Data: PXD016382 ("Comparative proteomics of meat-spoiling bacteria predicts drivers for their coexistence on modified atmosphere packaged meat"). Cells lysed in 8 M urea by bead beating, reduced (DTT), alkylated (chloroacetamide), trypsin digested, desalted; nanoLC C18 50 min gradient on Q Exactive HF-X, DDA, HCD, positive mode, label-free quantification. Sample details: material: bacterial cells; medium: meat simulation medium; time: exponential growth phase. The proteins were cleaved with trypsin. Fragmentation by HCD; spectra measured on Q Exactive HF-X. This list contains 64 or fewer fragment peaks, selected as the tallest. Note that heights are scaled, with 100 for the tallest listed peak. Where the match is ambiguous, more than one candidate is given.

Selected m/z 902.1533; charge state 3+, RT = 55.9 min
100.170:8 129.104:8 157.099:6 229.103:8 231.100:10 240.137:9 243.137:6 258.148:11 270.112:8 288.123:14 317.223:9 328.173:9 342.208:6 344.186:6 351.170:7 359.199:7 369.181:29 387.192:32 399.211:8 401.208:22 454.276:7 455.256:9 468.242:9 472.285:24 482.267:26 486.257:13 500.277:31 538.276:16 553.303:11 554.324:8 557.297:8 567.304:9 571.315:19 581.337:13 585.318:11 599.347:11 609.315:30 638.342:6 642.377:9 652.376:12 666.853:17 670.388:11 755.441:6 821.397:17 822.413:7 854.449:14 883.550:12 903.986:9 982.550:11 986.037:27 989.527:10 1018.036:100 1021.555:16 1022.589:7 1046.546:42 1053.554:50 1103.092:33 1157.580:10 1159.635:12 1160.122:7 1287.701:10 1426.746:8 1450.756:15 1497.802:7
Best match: VGTEIVAPMVGTVYLQPKPDAPM[Oxidation]FK
Match confidence: almost certain
Other possibilities: none
PTMs: oxidation on M23
Chemical formula: C124H198N28O35S2
Precursor error: +13.5 ppm
Explained intensity: 78%
Bond coverage: 14 of 24
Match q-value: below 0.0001
Source protein: Biotin carboxyl carrier protein of acetyl-CoA carboxylase (accB, A0A9Q3SWC7)
Observed mass: 2703.438 Da
Order not fixed by the main ion series: V1-G2, P8-M9, G11-V13, L15-Q16, P17-K18, P19-D20, P22-K25
Peak assignments: 129.104 a(2), 157.099 b(2), 229.103 internal PM, 231.100 internal TE, 240.137 b(3)-18, 243.137 internal EI, 258.148 b(3), 270.112 internal GTE-18, 288.123 internal GTE, 328.173 internal PMV, 342.208 internal EIV, 344.186 internal TEI, 359.199 a(4), 369.181 b(4)-18, 387.192 b(4), 399.211 internal VAPM, 401.208 internal GTEI, 472.285 a(5), 482.267 b(5)-18, 500.277 b(5), 538.276 y(4), 581.337 b(6)-18, 585.318 internal PMVGTV, 599.347 b(6), 609.315 y(5), 652.376 b(7)-18, 670.388 b(7), 821.397 y(7), 854.449 y(15)^2, 903.986 y(16)^2, 982.550 b(19)-17^2, 986.037 y(18)-64^2, 1018.036 y(18)^2, 1021.555 y(19)-64^2, 1046.546 y(9), 1053.554 y(19)^2, 1103.092 y(20)^2, 1157.580 y(10)-17, 1159.635 y(21)^2, 1287.701 y(11), 1450.756 y(12)